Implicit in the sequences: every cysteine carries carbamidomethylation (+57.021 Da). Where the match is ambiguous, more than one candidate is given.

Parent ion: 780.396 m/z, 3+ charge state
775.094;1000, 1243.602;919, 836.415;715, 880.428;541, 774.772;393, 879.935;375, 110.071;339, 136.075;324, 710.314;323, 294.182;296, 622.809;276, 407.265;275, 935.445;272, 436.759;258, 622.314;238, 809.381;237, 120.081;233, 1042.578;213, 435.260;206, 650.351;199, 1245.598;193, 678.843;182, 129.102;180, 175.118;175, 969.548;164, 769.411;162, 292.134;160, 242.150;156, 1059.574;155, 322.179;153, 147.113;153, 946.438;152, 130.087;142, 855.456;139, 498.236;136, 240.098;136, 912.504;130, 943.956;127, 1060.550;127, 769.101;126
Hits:
1. EPILQSPMSLPSLHVFGDTDR 90%
PTMs: none
Formula: C103H163N27O33S
Backbone bonds with an ion: 9 of 20
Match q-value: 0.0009
Organism: Mus musculus
Fragment ions: 110.071 (immonium H); 120.081 (immonium F); 175.118 (y1); 242.150 (int. LQ); 322.179 (b3-H2O); 435.260 (b4-H2O); 622.314 (y11 2+); 622.809 (y11 2+ 13C); 650.351 (b6-H2O); 678.843 (y12 2+); 710.314 (y6); 809.381 (y7); 836.415 (y15 2+); 879.935 (y16 2+); 935.445 (y17-NH3 2+); 943.956 (y17 2+); 946.438 (y8); 1243.602 (y11)

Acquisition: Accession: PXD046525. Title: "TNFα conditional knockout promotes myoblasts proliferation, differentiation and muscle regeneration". This sample is of Mus musculus origin. Sample conditions: material: primary myoblasts; genotype: floxed control (Tnf flox); time: 2 days differentiation; extract: cytoplasmic protein fraction. The protein sample was treated with trypsin for digestion. Fragmentation: HCD; instrument: Orbitrap Exploris 480.